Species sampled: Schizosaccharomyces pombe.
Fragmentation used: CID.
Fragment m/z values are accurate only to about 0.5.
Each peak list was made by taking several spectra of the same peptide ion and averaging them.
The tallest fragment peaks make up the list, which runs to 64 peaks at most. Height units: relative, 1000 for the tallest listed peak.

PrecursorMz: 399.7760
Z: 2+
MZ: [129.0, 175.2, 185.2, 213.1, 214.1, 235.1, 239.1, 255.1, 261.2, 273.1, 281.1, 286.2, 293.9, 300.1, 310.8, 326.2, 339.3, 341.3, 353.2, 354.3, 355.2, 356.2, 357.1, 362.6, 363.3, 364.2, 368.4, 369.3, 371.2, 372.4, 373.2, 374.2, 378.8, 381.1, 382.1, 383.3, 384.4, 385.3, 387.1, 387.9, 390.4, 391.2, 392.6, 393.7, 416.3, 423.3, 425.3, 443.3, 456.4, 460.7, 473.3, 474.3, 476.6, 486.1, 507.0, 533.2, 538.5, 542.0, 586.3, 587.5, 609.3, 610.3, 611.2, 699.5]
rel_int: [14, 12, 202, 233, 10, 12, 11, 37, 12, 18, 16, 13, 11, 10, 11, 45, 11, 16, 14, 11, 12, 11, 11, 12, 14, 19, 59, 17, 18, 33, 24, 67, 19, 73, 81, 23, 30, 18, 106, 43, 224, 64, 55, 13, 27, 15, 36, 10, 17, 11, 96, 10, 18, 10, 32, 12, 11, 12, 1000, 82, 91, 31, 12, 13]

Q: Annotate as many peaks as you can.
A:
mz,ion
586.3,y(5)
213.1,b(2)
185.2,a(2)
473.3,y(4)
374.2,y(3)
326.2,b(3)
425.3,b(4)
474.3,y(4) isotope

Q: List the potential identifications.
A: VILVINK [almost certain]